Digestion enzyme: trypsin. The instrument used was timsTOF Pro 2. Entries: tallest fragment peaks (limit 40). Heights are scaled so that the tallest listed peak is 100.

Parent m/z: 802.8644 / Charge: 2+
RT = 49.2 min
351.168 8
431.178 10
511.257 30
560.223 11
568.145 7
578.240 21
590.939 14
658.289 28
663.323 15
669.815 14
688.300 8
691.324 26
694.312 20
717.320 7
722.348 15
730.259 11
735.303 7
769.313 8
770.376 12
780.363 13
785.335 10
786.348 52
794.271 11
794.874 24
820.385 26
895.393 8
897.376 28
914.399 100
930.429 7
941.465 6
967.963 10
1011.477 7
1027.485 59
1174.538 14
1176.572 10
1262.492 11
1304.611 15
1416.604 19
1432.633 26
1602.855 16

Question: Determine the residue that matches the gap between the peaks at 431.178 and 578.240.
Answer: A residue mass of 147.068, that of phenylalanine (F), matches the observed gap of 147.062.

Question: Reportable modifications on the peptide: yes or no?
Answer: Yes, the peptide is modified: oxidation on M9.

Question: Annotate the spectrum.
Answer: 511.257 = y4 | 658.289 = y5 +M(ox) | 786.348 = y6 +Q | 914.399 = y7 +Q | 1027.485 = y8 +L | 1174.538 = y9 +F | 1432.633 = y11 +EE | 431.178 = b4 | 578.240 = b5 +F | 691.324 = b6 +L | 722.348 = y6-64 | 769.313 = y6-17 | 897.376 = y7-17 | 930.429 = b8-17

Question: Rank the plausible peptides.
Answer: TAEEFLQQM(ox)NYSK (99%)

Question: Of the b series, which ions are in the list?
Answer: b4, b5 and b6.

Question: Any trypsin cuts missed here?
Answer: Missed cleavages: none.

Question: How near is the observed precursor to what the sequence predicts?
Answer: Error -2.8 ppm vs. calculated m/z 802.8667.

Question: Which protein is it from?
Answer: Scinderin (SCIN, Q9Y6U3), residues 312 to 324.